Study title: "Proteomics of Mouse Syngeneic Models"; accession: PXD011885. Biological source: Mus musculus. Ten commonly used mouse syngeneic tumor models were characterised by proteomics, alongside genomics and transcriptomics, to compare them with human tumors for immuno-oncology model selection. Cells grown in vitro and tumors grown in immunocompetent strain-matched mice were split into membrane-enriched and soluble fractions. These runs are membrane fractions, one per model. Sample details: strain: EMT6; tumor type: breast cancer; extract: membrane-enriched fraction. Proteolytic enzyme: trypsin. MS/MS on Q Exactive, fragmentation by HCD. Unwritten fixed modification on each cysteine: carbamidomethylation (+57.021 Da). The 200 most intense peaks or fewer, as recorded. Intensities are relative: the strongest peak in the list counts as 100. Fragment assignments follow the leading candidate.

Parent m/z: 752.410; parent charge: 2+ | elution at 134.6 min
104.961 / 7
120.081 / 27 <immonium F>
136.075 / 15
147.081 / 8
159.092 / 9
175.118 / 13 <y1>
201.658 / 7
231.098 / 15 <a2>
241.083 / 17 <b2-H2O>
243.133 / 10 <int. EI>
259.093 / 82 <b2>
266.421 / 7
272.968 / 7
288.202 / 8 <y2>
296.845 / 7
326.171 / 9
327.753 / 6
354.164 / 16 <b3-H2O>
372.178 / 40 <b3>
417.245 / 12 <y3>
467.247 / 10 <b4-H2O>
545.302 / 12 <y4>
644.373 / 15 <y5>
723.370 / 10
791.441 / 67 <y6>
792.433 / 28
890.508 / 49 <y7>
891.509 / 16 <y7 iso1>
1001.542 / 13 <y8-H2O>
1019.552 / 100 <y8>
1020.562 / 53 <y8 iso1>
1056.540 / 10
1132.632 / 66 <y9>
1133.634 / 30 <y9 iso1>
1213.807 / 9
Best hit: EEIIEVFVQELR (prob. 0.99)
PTMs: none
Elemental formula: C68H110N16O22
Calculated mass: 1502.7981 Da
Matched intensity: 83%
Cleavages seen: 10 of 11
Source protein: Vasodilator-stimulated phosphoprotein (Vasp, P70460)
Protein's organism: Mus musculus